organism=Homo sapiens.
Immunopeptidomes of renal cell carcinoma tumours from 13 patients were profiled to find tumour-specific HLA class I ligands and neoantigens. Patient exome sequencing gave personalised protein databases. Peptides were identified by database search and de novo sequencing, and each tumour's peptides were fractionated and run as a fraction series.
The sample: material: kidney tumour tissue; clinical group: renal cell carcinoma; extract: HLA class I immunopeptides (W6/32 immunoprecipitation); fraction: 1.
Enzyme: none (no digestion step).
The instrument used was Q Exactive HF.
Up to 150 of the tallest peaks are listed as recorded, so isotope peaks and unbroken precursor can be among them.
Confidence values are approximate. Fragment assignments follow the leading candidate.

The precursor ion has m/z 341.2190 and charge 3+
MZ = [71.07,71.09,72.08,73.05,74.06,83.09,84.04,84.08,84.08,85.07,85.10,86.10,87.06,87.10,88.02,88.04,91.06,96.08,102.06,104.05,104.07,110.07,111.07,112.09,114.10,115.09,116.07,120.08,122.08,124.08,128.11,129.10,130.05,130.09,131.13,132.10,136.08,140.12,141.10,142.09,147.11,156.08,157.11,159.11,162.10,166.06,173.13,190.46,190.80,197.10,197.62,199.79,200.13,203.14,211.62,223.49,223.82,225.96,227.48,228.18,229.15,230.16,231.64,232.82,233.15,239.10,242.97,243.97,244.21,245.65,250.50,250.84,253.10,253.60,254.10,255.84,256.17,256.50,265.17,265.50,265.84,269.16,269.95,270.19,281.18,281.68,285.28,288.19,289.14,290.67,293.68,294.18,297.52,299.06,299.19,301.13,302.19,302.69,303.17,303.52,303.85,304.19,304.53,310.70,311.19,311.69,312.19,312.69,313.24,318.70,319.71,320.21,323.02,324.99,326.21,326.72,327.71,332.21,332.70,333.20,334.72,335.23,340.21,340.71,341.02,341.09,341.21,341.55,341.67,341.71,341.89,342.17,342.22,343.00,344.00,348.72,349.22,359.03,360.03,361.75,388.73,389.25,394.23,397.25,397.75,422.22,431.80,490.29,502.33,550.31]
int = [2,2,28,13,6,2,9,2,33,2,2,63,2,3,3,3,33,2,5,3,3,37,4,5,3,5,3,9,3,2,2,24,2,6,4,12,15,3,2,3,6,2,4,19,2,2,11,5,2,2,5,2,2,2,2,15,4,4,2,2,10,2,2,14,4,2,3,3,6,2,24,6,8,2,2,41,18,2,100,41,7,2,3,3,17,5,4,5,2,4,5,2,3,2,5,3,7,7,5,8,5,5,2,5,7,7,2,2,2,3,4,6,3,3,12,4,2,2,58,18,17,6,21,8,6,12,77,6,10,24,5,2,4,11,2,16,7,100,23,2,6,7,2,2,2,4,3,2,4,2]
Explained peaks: 132.10 y1, 229.15 y2, 326.21 y3, 319.71 y6^2, 157.11 b2^2, 299.19 b5^2, 348.72 b6^2, 397.25 b7^2, 290.67 b5-NH3^2, 388.73 b7-NH3^2, 72.08 imm V, 86.10 imm L/I, 112.09 imm R-NH3, 87.10 imm L/I 13C, 230.16 y2 13C, 349.22 b6^2 13C, 397.75 b7^2 13C
Shortlist:
  RRARGVPPL (confidence 0.75)